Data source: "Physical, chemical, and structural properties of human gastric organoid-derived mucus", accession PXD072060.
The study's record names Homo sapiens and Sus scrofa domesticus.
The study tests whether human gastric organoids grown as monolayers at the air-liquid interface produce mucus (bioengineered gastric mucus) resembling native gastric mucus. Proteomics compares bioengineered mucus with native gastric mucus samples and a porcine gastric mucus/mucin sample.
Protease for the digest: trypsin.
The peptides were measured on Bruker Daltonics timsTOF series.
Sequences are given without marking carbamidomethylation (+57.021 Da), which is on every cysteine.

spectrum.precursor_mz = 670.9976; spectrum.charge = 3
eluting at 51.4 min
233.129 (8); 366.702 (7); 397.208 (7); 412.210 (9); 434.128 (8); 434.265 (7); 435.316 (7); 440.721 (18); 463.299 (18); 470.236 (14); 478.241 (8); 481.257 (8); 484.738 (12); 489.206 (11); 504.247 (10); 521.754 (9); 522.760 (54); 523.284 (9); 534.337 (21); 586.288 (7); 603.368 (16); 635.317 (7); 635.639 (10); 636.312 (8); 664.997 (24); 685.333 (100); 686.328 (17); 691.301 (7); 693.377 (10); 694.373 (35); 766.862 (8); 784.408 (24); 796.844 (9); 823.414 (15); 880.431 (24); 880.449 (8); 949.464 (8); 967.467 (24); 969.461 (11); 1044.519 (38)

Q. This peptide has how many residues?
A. The peptide has 18 residues.

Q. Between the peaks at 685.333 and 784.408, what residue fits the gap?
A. The gap is 99.075, which matches valine (V), residue mass 99.068.

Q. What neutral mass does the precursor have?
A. A neutral mass of 2009.971 Da follows from (m/z − 1.00728) × 3.

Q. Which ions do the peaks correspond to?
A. 489.206 y4, 685.333 y6, 784.408 y7, 1044.519 y9, 522.760 y9^2, 463.299 b4, 534.337 b5, 694.373 b6, 823.414 b7, 412.210 b7^2, 880.431 b8, 440.721 b8^2, 967.467 b9, 949.464 b9-18, 664.997 p-18^3, 481.257 PVHF internal, 693.377 PYVPVH internal

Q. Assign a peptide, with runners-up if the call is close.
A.
1. HIIVACEGSPYVPVHFDA	very high, 99%

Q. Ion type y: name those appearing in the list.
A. y4, y6, y7 and y9.

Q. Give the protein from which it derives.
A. Ribonuclease pancreatic (RNASE1, P07998, Homo sapiens), residues 133 to 150.

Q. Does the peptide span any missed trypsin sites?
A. Zero.

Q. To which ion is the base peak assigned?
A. The peak at m/z 685.333 belongs to y6, i.e. the last 6 residues (PVHFDA), charge 1+.